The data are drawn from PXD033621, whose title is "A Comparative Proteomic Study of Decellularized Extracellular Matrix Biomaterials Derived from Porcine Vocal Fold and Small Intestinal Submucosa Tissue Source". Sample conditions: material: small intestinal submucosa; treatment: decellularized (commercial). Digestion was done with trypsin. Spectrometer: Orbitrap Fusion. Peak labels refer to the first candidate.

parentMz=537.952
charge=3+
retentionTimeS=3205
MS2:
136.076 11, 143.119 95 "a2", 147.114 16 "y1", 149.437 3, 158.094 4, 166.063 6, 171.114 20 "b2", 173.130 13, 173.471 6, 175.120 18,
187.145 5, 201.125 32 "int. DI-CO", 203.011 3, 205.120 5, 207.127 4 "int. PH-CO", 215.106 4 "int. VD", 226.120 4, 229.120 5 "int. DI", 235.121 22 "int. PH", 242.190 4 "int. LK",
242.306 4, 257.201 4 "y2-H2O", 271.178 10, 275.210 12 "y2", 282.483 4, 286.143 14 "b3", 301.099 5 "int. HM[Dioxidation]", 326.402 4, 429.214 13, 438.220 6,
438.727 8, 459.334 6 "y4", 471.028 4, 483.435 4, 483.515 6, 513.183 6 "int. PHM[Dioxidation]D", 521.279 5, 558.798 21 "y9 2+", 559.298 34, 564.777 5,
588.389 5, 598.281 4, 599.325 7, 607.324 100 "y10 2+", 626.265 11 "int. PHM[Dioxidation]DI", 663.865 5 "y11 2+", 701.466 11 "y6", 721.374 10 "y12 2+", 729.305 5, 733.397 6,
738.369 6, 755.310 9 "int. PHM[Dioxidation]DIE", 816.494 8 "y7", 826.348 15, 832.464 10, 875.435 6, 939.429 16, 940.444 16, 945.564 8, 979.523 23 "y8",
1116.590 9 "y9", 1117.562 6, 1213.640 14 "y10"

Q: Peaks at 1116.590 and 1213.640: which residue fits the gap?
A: Here the gap is 97.050, a match for proline (P) with its residue mass of 97.053.

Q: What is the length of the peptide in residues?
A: It contains 14 residues.

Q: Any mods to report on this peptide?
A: Yes. What should be reported: dioxidation on M7.

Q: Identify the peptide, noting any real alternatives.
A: AVDIPHM[Dioxidation]DIEALKK [90%]

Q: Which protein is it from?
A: Large ribosomal subunit protein uL1 (RPL10A, P53027), residues 79 to 92.